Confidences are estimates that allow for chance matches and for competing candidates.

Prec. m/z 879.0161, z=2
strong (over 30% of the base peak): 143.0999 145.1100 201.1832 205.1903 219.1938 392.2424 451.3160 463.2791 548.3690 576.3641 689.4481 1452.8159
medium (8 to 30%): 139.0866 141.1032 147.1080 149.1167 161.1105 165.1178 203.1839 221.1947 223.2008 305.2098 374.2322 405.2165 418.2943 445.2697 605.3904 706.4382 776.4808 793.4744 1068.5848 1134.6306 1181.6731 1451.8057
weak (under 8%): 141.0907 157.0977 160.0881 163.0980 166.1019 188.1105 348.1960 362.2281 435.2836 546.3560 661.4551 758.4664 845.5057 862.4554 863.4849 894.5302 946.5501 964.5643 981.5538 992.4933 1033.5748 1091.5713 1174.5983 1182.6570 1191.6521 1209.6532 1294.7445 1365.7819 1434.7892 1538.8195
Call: (itraq8)-SALLSSTSTGPK(itraq8)
P(correct): 99%
Molecular formula: C62[13C]14H133N19[15N]2O25; Calculated mass: 1756.0192 Da; Share of listed intensity explained: 39%; Cleavages seen: 11 of 11; Species: Acanthochromis polyacanthus; Measured neutral mass: 1756.018 Da; Stretches of unproven order: none
Annotated peaks: b3 576.36, y2 548.37, y1 451.32, b2 463.28, b1 392.24, b4 689.45, tag ion 305.21, y3 605.39, y8 1068.58, b5 776.48, y9 1181.67, b9-H2O 1134.63, b2-H2O 445.27, y5 793.47, y4 706.44, y7 981.55, b7-H2O 946.55, b7 964.56, b5-H2O 758.47, b6-H2O 845.51, y6 894.53, a2 435.28, b10-H2O 1191.65, a4 661.46, y11 1365.78, b10 1209.65, y10 1294.74, b8-H2O 1033.57

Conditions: The sample under study is from Acanthochromis polyacanthus. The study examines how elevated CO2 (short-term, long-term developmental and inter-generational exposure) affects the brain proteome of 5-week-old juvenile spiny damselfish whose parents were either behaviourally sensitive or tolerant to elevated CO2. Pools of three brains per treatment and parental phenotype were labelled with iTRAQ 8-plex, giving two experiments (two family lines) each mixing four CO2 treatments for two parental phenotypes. Experimental condition: material: whole brain; time: juvenile, 5 weeks old; extract: protein, tryptic peptides, SCX fractionated; mixed channels: control and elevated CO2 (short-term, long-term, inter-generational) for sensitive and tolerant parental phenotypes. Proteolysis was carried out with trypsin. Instrument for these spectra: Q Exactive HF.